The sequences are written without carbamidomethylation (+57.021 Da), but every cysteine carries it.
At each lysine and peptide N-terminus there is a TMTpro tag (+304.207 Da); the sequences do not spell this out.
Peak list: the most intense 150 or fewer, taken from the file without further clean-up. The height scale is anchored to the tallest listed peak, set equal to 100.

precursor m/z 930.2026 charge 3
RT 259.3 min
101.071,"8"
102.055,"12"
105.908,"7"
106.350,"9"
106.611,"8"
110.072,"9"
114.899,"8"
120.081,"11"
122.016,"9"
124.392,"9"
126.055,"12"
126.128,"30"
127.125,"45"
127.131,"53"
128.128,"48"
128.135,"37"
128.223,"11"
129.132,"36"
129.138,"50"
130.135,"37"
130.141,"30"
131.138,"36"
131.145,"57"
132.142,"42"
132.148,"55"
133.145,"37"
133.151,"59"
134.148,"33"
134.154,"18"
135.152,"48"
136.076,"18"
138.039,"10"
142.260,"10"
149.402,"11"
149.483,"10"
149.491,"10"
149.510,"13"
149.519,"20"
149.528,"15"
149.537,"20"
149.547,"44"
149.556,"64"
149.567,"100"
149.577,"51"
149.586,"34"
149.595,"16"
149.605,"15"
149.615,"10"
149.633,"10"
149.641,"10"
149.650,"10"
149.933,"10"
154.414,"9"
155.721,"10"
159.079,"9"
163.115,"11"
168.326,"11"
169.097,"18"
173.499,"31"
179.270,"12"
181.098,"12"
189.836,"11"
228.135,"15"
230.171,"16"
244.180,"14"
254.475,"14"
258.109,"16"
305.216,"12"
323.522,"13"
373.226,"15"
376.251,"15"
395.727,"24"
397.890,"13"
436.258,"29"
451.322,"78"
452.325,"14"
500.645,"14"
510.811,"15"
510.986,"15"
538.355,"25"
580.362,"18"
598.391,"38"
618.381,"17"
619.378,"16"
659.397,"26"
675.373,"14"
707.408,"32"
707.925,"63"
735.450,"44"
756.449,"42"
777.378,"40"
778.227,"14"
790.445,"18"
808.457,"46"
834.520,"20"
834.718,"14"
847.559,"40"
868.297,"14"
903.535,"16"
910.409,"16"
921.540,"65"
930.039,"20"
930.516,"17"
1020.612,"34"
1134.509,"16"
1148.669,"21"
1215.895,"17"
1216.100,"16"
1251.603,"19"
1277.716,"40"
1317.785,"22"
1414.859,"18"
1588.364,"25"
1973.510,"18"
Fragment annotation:
y1+ 451.322
y2+ 598.391
y3+ 735.450
y4+ 834.520
y9+ 1317.785
y9++ 659.397
y10+ 1414.859
y10++ 707.925
y11++ 756.449
b1+ 376.251
b4+ 707.408
b5+ 808.457
b6+ 921.540
b7+ 1020.612
b8+ 1148.669
b9+ 1277.716
b5-H2O+ 790.445
b6-H2O+ 903.535
imm. Q 101.071
imm. E 102.055
imm. H 110.072
imm. F 120.081
whole tag 305.216
reporter 126.128
reporter 127.125
reporter 127.131
reporter 128.128
reporter 128.135
reporter 129.132
reporter 129.138
reporter 130.135
reporter 130.141
reporter 131.138
reporter 131.145
reporter 132.142
reporter 132.148
reporter 133.145
reporter 133.151
reporter 134.148
reporter 134.154
reporter 135.152
y1+ 13C 452.325
Sequence: ALSMTLVQEPPPVSTVVHFK (high, 99%)
Mods: only the fixed ones; Monoisotopic mass: 2787.5854 Da; Share of listed intensity explained: 53%; Backbone bonds with an ion: 13 of 19; Source protein: Tensin-3 (Tns3, Q5SSZ5); Species: Mus musculus; Residues whose order the peaks leave open: L2-M4, P12-V16

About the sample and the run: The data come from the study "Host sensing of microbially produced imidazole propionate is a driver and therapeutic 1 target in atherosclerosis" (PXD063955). The biological material was derived from Mus musculus. The proteins underwent trypsin digestion. Fragmentation was carried out by HCD, with Orbitrap Fusion as the instrument.